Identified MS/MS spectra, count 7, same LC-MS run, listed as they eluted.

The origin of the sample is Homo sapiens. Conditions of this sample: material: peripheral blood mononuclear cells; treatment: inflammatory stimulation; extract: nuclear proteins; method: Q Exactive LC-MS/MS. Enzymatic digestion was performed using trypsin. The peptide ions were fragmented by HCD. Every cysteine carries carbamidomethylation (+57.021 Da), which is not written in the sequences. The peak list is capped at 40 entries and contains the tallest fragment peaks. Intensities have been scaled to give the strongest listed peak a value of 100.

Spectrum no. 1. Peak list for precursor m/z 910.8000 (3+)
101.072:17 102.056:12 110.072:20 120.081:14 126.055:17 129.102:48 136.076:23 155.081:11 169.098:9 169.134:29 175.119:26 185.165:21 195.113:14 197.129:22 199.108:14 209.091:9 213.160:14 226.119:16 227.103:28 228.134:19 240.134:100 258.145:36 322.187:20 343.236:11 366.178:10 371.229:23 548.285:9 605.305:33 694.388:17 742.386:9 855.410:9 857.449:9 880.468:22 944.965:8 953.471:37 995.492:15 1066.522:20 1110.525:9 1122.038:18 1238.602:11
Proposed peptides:
- GTVIVQPEPVLNEDKDDFKGPEFR isolated at M+1 - 0.90
Modified residues: none
Theoretical neutral mass: 2728.3708 Da
Fragment ions: 175.119 is y_1, 322.187 is y_2, 226.119 is y_3^2, 548.285 is y_4, 605.305 is y_5, 880.468 is y_7, 995.492 is y_8, 1110.525 is y_9, 855.410 is y_14^2, 953.471 is y_16^2, 1066.522 is y_18^2, 258.145 is b_3, 371.229 is b_4, 944.965 is y_16-NH3^2, 1122.038 is y_19-NH3^2, 240.134 is b_3-H2O, 343.236 is a_4, 155.081 is int GP, 169.134 is int PV-CO, 185.165 is int VI-CO, 197.129 is int PV, 199.108 is int PE-CO, 209.091 is int PE-H2O, 213.160 is int VI, 227.103 is int PE, 228.134 is int VQ, 101.072 is imm Q, 102.056 is imm E, 120.081 is imm F

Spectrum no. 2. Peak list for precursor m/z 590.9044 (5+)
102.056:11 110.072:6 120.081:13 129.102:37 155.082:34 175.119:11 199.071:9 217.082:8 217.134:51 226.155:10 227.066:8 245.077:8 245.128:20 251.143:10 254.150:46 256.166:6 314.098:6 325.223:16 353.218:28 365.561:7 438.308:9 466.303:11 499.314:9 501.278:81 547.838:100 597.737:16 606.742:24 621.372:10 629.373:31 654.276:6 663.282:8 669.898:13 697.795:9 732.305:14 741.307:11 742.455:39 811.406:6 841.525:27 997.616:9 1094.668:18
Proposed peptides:
- EDSENKDHAGEISSLPFPGVVLKPAASR - 0.90
Modified residues: none
Theoretical neutral mass: 2949.4832 Da
Fragment ions: 175.119 is y_1, 501.278 is y_5, 251.143 is y_5^2, 629.373 is y_6, 742.455 is y_7, 841.525 is y_8, 997.616 is y_10, 499.314 is y_10^2, 1094.668 is y_11, 547.838 is y_11^2, 365.561 is y_11^3, 621.372 is y_12^2, 669.898 is y_13^2, 245.077 is b_2, 606.742 is b_11^2, 663.282 is b_12^2, 227.066 is b_2-H2O, 314.098 is b_3-H2O, 597.737 is b_11-H2O^2, 654.276 is b_12-H2O^2, 697.795 is b_13-H2O^2, 741.307 is b_14-H2O^2, 102.056 is a_1, 217.082 is a_2, 155.082 is int PG, 217.134 is int PF-CO, 226.155 is int KP, 245.128 is int PF, 254.150 is int PGV, 256.166 is int GVV, 353.218 is int PGVV, 438.308 is int VLKP, 466.303 is int PGVVL, 110.072 is imm H, 120.081 is imm F

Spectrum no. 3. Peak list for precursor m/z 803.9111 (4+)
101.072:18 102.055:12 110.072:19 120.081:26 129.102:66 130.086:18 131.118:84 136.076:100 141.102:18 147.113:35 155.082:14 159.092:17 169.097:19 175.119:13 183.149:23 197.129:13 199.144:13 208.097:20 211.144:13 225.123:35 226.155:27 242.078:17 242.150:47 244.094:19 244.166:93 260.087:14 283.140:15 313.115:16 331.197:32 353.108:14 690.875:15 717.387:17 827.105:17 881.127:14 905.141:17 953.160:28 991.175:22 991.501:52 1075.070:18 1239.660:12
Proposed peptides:
- LQDGSAYTIDWSREPLPGLTREPVAESPK - 0.90
Modified residues: none
Theoretical neutral mass: 3211.6150 Da
Fragment ions: 147.113 is y_1, 244.166 is y_2, 331.197 is y_3, 690.875 is y_13^2, 1075.070 is y_19^2, 1239.660 is y_22^2, 881.127 is y_23^3, 242.150 is b_2, 129.102 is y_1-H2O, 130.086 is y_1-NH3, 226.155 is y_2-H2O, 225.123 is b_2-NH3, 155.082 is int PG, 183.149 is int PL-CO, 197.129 is int PV, 211.144 is int PL, 242.078 is int DGS-H2O, 244.094 is int QD, 260.087 is int DGS, 101.072 is imm Q, 102.055 is imm E, 136.076 is imm Y, 159.092 is imm W

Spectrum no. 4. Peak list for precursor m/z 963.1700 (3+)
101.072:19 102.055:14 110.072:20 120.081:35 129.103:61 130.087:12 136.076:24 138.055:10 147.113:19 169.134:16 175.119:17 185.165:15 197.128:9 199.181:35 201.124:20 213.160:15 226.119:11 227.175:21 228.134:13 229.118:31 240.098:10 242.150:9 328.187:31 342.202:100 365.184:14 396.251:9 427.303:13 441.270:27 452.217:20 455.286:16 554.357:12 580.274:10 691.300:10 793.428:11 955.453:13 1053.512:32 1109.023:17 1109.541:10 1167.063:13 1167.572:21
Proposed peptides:
- LLDLVVQPVPRPSQCSEFIQQSSMK isolated at M+1 - 0.90
Modified residues: only the fixed ones
Theoretical neutral mass: 2885.4779 Da
Fragment ions: 147.113 is y_1, 365.184 is y_3, 452.217 is y_4, 580.274 is y_5, 955.453 is y_16^2, 1053.512 is y_18^2, 1167.063 is y_20^2, 227.175 is b_2, 342.202 is b_3, 455.286 is b_4, 554.357 is b_5, 129.103 is y_1-H2O, 130.087 is y_1-NH3, 691.300 is y_6-NH3, 1109.023 is y_19-NH3^2, 199.181 is a_2, 169.134 is int PV-CO, 185.165 is int LV-CO, 197.128 is int PV, 201.124 is int LD-CO, 213.160 is int LV, 226.119 is int QP, 228.134 is int VQ, 229.118 is int LD, 242.150 is int IQ, 328.187 is int DLV, 441.270 is int LDLV, 101.072 is imm Q, 102.055 is imm E, 120.081 is imm F, 1167.572 is y_20^2 isotope

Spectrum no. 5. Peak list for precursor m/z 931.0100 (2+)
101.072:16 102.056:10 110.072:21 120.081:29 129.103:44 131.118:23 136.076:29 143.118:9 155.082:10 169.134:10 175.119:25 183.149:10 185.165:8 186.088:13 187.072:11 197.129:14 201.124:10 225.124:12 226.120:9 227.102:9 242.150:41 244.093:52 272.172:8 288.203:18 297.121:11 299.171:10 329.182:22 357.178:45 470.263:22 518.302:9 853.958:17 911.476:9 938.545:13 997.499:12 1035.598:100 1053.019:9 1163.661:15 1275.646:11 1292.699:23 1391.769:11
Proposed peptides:
- DAGLLVEQPPLAGVAASPR - 0.99
Modified residues: none
Theoretical neutral mass: 1860.0105 Da
Fragment ions: 175.119 is y_1, 272.172 is y_2, 938.545 is y_10, 1035.598 is y_11, 518.302 is y_11^2, 1163.661 is y_12, 1292.699 is y_13, 1391.769 is y_14, 187.072 is b_2, 244.093 is b_3, 357.178 is b_4, 470.263 is b_5, 329.182 is a_4, 226.120 is int QP, 242.150 is int AGL, 299.171 is int AGVA, 101.072 is imm Q, 102.056 is imm E

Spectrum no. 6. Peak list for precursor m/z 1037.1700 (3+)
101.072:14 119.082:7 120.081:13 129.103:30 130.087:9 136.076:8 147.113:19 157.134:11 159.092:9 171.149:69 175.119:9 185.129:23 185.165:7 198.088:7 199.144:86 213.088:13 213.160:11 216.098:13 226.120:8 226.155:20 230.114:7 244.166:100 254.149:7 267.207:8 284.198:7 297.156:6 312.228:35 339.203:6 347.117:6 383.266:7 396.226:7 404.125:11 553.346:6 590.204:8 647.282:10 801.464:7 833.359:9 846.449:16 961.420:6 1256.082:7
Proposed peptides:
- VVLASQPDLECGFSRDLFIQWCQDPK isolated at M+1 - 0.90
Modified residues: only the fixed ones
Theoretical neutral mass: 3107.4845 Da
Fragment ions: 147.113 is y_1, 244.166 is y_2, 647.282 is y_5, 833.359 is y_6, 961.420 is y_7, 1256.082 is y_20^2, 199.144 is b_2, 312.228 is b_3, 383.266 is b_4, 129.103 is y_1-H2O, 130.087 is y_1-NH3, 226.155 is y_2-H2O, 171.149 is a_2, 157.134 is int LA-CO, 185.129 is int LA, 185.165 is int VL-CO, 198.088 is int SQ-H2O, 213.088 is int PD, 213.160 is int VL, 216.098 is int SQ, 226.120 is int QP, 284.198 is int VLA, 347.117 is int WC, 404.125 is int CQD, 590.204 is int WCQD, 101.072 is imm Q, 120.081 is imm F, 159.092 is imm W

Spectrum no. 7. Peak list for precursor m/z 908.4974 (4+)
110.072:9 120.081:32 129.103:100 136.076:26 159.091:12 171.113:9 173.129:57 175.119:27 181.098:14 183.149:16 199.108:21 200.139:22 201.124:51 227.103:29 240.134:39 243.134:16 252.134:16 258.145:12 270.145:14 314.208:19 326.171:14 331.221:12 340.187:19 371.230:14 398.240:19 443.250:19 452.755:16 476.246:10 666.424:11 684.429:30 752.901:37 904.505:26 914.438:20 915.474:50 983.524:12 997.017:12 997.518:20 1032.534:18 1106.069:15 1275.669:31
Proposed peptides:
- SLIEKIPTAKPELFAYPLDWSIVDSILMERR - 0.90
Modified residues: none
Theoretical neutral mass: 3629.9531 Da
Fragment ions: 175.119 is y_1, 331.221 is y_2, 904.505 is y_7, 452.755 is y_7^2, 752.901 is y_12^2, 997.017 is y_16^2, 1032.534 is y_17^2, 1106.069 is y_18^2, 1275.669 is y_21^2, 201.124 is b_2, 314.208 is b_3, 443.250 is b_4, 684.429 is b_6, 666.424 is b_6-H2O, 173.129 is a_2, 171.113 is int PT-CO, 181.098 is int PT-H2O, 199.108 is int PT, 200.139 is int AK, 227.103 is int PE, 240.134 is int EK-H2O, 243.134 is int IE, 252.134 is int PTA-H2O, 258.145 is int EK, 270.145 is int PTA, 326.171 is int PLD, 340.187 is int PEL, 371.230 is int IEK, 398.240 is int PTAK, 120.081 is imm F, 136.076 is imm Y, 159.091 is imm W, 997.518 is y_16^2 isotope